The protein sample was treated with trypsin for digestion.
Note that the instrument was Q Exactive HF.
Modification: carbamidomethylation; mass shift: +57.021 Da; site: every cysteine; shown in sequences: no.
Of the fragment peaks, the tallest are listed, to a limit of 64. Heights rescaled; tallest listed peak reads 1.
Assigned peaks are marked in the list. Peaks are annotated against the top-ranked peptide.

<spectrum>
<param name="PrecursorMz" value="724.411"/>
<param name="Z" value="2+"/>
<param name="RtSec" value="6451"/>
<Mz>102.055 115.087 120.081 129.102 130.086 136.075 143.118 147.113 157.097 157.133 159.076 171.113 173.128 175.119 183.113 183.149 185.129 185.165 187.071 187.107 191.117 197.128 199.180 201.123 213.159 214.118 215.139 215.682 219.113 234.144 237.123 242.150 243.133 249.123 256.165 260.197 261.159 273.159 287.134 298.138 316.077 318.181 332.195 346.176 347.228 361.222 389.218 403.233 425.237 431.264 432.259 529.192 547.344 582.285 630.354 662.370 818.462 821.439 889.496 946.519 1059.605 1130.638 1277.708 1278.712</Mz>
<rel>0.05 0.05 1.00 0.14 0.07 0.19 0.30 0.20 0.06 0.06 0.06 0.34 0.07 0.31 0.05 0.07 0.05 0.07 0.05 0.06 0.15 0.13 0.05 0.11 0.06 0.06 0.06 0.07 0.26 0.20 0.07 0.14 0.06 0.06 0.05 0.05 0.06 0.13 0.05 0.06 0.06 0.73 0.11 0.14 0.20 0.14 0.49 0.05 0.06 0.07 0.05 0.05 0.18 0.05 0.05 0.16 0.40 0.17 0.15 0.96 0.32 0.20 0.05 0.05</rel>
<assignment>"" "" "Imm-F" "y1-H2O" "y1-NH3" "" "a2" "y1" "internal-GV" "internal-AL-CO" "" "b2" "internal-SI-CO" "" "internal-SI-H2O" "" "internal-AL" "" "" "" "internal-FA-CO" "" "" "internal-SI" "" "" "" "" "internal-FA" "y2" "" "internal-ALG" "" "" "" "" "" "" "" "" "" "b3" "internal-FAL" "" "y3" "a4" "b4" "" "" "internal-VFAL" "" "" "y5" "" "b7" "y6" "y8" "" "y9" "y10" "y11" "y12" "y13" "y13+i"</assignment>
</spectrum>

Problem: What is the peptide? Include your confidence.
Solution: AVFALGAGVDSILSK - near certain, 99%

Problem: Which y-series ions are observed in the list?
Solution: y1, y2, y3, y5, y6, y8, y9, y10, y11, y12 and y13.

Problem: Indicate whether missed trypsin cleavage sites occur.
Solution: No site was missed.

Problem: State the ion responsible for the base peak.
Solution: For m/z 120.081, the assignment is Imm-F: the immonium ion of phenylalanine.

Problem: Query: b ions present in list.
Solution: b2, b3, b4 and b7.